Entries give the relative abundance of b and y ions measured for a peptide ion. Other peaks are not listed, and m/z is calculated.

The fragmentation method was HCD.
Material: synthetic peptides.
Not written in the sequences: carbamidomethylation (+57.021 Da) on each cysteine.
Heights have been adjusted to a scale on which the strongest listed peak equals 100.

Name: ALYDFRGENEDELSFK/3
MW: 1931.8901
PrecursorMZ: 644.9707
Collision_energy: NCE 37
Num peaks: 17
147.113 98 y1
185.128 63 b2
294.181 100 y2
381.213 94 y3
494.297 31 y4
623.340 23 y5
720.307 3 b12++
735.847 69 y12++
738.367 13 y6
793.360 26 y13++
820.365 3 b14++
867.409 5 y7
874.892 40 y14++
931.434 3 y15++
981.452 5 y8
1167.516 5 y10
1439.607 5 b12

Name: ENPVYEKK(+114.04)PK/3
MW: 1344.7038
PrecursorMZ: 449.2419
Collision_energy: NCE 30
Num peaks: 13
147.113 2 y1
244.093 6 b2
244.166 17 y2
307.703 2 y4++
372.224 3 y5++
453.756 38 y6++
486.303 11 y3
503.290 21 y7++
551.816 100 y8++
608.838 3 y9++
743.441 11 y5
906.504 36 y6
1005.573 5 y7

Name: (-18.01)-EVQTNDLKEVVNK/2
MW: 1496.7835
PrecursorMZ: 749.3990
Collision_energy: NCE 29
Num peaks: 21
147.113 46 y1
211.108 18 b2
261.156 100 y2
339.166 54 b3
360.224 33 y3
440.214 18 b4
459.293 23 y4
554.257 11 b5
580.320 19 y10++
588.335 28 y5
644.349 15 y11++
669.284 37 b6
716.430 16 y6
782.368 15 b7
829.514 19 y7
944.541 21 y8
1039.505 43 b9
1058.584 30 y9
1138.574 46 b10
1237.642 21 b11
1351.685 11 b12

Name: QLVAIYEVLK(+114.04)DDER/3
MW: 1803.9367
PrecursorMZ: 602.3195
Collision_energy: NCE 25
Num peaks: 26
175.119 8 y1
242.150 20 b2
304.162 34 y2
341.218 9 b3
388.680 24 y5++
412.255 2 b4
419.188 9 y3
445.222 35 y6++
494.757 28 y7++
525.340 4 b5
534.215 50 y4
559.278 15 y8++
640.810 100 y9++
688.403 4 b6
697.352 55 y10++
732.870 77 y11++
776.353 62 y5
782.404 47 y12++
817.445 13 b7
838.946 4 y13++
889.437 53 y6
916.514 8 b8
988.506 24 y7
1029.598 4 b9
1117.548 13 y8
1280.612 7 y9